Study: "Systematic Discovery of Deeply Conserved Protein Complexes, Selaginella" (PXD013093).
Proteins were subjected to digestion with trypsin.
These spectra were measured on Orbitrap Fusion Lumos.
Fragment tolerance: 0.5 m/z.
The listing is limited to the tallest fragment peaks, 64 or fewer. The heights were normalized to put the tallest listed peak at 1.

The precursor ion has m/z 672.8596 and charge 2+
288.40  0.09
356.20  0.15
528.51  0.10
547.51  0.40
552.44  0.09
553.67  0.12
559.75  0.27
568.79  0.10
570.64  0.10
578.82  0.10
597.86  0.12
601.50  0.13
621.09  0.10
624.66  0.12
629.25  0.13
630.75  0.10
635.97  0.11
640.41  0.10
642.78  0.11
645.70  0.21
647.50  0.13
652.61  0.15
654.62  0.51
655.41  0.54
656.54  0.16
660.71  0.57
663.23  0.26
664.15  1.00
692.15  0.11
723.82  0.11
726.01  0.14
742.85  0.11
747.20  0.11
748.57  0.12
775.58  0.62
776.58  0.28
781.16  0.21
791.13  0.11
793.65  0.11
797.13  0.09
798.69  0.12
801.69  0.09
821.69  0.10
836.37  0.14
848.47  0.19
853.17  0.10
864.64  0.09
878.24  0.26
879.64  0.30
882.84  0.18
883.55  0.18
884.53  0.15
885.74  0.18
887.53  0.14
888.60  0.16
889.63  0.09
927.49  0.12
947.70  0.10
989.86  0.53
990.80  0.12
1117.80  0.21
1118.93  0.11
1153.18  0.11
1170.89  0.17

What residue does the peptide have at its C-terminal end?
That is arginine (R).

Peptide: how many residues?
It has 12 residues.

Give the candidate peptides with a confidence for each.
NLQTLDLSDGLR
Certainty: very high

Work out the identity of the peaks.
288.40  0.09 y(2)
356.20  0.15 ?
528.51  0.10 ?
547.51  0.40 y(5)
552.44  0.09 b(5)-H2O
553.67  0.12 ?
559.75  0.27 y(10)(2+)
568.79  0.10 ?
570.64  0.10 b(5)
578.82  0.10 ?
597.86  0.12 ?
601.50  0.13 ?
621.09  0.10 ?
624.66  0.12 ?
629.25  0.13 ?
630.75  0.10 ?
635.97  0.11 ?
640.41  0.10 ?
642.78  0.11 ?
645.70  0.21 ?
647.50  0.13 ?
652.61  0.15 ?
654.62  0.51 ?
655.41  0.54 ?
656.54  0.16 ?
660.71  0.57 y(6)
663.23  0.26 ?
664.15  1.00 p-H2O(2+)
692.15  0.11 ?
723.82  0.11 ?
726.01  0.14 ?
742.85  0.11 ?
747.20  0.11 ?
748.57  0.12 ?
775.58  0.62 y(7)
776.58  0.28 y(7) isotope
781.16  0.21 ?
791.13  0.11 ?
793.65  0.11 ?
797.13  0.09 ?
798.69  0.12 b(7)
801.69  0.09 ?
821.69  0.10 ?
836.37  0.14 ?
848.47  0.19 ?
853.17  0.10 ?
864.64  0.09 ?
878.24  0.26 ?
879.64  0.30 ?
882.84  0.18 ?
883.55  0.18 ?
884.53  0.15 ?
885.74  0.18 b(8)
887.53  0.14 ?
888.60  0.16 y(8)
889.63  0.09 y(8) isotope
927.49  0.12 ?
947.70  0.10 ?
989.86  0.53 y(9)
990.80  0.12 y(9) isotope
1117.80  0.21 y(10)
1118.93  0.11 y(10) isotope
1153.18  0.11 ?
1170.89  0.17 b(11)

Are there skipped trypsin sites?
Missed sites: 0.

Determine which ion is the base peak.
The ion p-H2O(2+) accounts for m/z 664.15: the whole peptide after loss of water.